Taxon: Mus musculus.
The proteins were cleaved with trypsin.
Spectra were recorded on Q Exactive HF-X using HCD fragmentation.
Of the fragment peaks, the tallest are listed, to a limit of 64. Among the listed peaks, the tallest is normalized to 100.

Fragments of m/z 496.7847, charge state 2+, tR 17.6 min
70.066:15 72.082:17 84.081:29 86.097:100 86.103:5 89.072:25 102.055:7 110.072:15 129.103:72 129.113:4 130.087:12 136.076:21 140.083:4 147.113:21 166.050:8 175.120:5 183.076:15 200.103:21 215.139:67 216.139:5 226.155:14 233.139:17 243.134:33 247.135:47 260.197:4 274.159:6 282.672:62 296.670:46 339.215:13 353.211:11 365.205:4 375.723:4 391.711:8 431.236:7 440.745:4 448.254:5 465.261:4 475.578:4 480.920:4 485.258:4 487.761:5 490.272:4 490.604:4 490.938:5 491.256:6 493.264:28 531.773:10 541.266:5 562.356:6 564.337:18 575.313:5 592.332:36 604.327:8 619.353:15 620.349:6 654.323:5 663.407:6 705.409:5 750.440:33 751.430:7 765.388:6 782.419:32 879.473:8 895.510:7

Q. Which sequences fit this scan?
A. LESTSSKIK 99%

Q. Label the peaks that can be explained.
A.
| m/z | ion |
|---|---|
| 84.081 | immonium K-NH3 |
| 86.097 | immonium L/I |
| 102.055 | immonium E |
| 129.103 | y1-H2O |
| 130.087 | y1-NH3 |
| 147.113 | y1 |
| 215.139 | a2 |
| 243.134 | b2 |
| 260.197 | y2 |
| 375.723 | y7 2+ |
| 431.236 | y8-H2O 2+ |
| 562.356 | y5 |
| 663.407 | y6 |
| 750.440 | y7 |
| 879.473 | y8 |
Likely interfering peptide: HRAQVIYTRNTK, 3+, precursor 496.28. Ions: b3 365.205, b4 493.264, b5 592.332, y5 619.353, y6 782.419